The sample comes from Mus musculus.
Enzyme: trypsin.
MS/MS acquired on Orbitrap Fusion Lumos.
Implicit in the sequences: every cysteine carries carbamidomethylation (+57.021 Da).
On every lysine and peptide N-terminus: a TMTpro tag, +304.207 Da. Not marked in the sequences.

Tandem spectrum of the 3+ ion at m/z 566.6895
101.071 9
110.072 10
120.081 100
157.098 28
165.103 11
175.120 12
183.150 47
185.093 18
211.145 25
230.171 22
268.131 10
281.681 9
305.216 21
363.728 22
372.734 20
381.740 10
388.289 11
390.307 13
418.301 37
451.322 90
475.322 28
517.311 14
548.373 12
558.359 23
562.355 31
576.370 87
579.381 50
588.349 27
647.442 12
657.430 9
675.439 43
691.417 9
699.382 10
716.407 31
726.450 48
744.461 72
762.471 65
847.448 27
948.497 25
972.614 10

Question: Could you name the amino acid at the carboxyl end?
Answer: K = lysine.

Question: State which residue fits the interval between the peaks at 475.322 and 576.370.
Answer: Between the peaks lies a gap of 101.048, matching threonine (T), for which the residue mass is 101.048.

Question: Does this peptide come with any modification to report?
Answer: No, none.

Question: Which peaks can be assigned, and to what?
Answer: {"imm. Q": 101.071, "imm. F": 120.081, "internal-SP-CO": 157.098, "internal-PL-CO": 183.150, "internal-SP": 185.093, "internal-PL": 211.145, "y(2)-NH3 2+": 281.681, "intact tag": 305.216, "y(3) 2+": 363.728, "a(1)": 390.307, "b(1)": 418.301, "y(1)": 451.322, "b(2)": 475.322, "a(3)": 548.373, "b(3)-H2O": 558.359, "y(2)-NH3": 562.355, "b(3)": 576.370, "y(2)": 579.381, "a(4)": 647.442, "b(4)-H2O": 657.430, "b(4)": 675.439, "y(3)": 726.450, "b(5)-H2O": 744.461, "b(5)": 762.471, "b(7)": 972.614}

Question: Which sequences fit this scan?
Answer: IGTVSPLFQK
Posterior probability: 0.99

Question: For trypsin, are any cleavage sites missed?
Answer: No.